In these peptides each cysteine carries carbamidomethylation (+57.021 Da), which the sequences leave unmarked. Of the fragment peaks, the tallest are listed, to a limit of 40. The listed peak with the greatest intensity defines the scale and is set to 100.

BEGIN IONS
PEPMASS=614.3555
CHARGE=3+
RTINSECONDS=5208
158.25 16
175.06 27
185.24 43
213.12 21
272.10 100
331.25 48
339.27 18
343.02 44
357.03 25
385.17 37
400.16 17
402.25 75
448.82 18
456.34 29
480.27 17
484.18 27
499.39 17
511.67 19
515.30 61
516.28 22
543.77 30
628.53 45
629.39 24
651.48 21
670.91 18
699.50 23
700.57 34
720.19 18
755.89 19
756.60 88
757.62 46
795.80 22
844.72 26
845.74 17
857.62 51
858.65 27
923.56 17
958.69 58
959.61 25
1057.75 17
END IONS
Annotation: y1 = 175.06; b3 = 272.10; y3 = 331.25; b4 = 385.17; y4 = 402.25; a5 = 456.34; y10^2 = 480.27; b5 = 484.18; y5 = 515.30; y5 isotope = 516.28; b12^2 = 543.77; y6 = 628.53; y6 isotope = 629.39; y7 = 699.50; y16-18^2 or b16^2 = 720.19; b17^2 = 755.89; y8 = 756.60; y8 isotope = 757.62; y9 = 857.62; y9 isotope = 858.65; y10 = 958.69; y10 isotope = 959.61; y11 = 1057.75
Proposed peptide: GDVIVAATGVTTGALLAGVR, probability 99%
Formula: C80H141N23O26 | Calculated mass: 1840.0418 Da | Mass error: +1.6 ppm | Matched intensity: 70% | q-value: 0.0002 | Organism: Methylorubrum extorquens | Neutral mass: 1840.045 Da

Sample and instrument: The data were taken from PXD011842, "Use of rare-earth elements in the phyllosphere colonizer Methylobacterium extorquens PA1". The sample was sourced from Methylorubrum extorquens PA1. Experimental condition: strain: PA1; material: bacterial cells. Enzyme: trypsin. Which instrument and fragmentation? Orbitrap Fusion and HCD. Fragment m/z values are accurate only to about 0.5.